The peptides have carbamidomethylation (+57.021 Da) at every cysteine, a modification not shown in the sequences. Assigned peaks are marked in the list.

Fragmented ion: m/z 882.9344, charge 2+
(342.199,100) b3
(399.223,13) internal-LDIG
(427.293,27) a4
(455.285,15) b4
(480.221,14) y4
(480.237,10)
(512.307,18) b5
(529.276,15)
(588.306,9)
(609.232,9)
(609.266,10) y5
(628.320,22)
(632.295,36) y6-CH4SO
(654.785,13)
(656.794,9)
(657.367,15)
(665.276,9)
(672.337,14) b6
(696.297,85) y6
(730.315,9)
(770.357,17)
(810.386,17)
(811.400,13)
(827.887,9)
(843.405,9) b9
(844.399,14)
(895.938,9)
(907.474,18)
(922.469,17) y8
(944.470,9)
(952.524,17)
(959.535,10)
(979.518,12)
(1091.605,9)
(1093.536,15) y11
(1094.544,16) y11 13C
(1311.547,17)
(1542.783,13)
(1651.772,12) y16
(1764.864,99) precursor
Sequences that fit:
1. ILDIGCGGGILSESM[+15.9949]AR, probability 99%
Calculated monoisotopic mass: 1763.8546 Da
Cleavages seen: 9 of 16
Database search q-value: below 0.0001
Organism: Schizosaccharomyces pombe
Order not shown by the fragments: L2-D3, S14-R17

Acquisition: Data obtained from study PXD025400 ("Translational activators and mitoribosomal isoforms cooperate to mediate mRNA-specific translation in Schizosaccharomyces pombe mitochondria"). Taxonomy: Schizosaccharomyces pombe 927. Sample conditions: material: mitochondria; extract: anti-cMyc immunoprecipitate. Proteins were proteolysed with trypsin. Measured on timsTOF Pro.